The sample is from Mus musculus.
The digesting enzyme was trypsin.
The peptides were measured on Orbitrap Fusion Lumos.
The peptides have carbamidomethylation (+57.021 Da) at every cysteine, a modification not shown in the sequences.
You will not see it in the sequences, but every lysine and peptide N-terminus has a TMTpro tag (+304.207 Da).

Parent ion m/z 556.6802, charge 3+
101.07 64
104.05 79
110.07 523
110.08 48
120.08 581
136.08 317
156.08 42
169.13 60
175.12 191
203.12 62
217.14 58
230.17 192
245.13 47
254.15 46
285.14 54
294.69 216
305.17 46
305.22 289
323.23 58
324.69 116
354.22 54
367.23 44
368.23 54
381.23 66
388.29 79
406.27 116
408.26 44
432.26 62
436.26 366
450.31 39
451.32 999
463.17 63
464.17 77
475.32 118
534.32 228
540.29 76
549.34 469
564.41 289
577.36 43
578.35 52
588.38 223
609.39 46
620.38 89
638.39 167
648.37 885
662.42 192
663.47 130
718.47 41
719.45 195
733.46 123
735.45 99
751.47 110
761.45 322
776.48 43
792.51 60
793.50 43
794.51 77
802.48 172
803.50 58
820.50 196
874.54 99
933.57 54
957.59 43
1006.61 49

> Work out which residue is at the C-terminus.
K (lysine).

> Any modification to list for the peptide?
None.

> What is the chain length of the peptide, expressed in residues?
The peptide is 9 residues long.

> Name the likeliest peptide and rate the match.
MLIGTIFHK
Estimated confidence: firm, 99%

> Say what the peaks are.
104.05 -> Imm-M, 110.07 -> Imm-H, 120.08 -> Imm-F, 285.14 -> FH internal, 294.69 -> y2(2+), 305.22 -> whole tag, 368.23 -> y3(2+), 408.26 -> a1, 436.26 -> b1, 451.32 -> y1, 549.34 -> b2, 588.38 -> y2, 662.42 -> b3, 719.45 -> b4, 735.45 -> y3, 802.48 -> b5-18, 820.50 -> b5, 933.57 -> b6, 1006.61 -> y6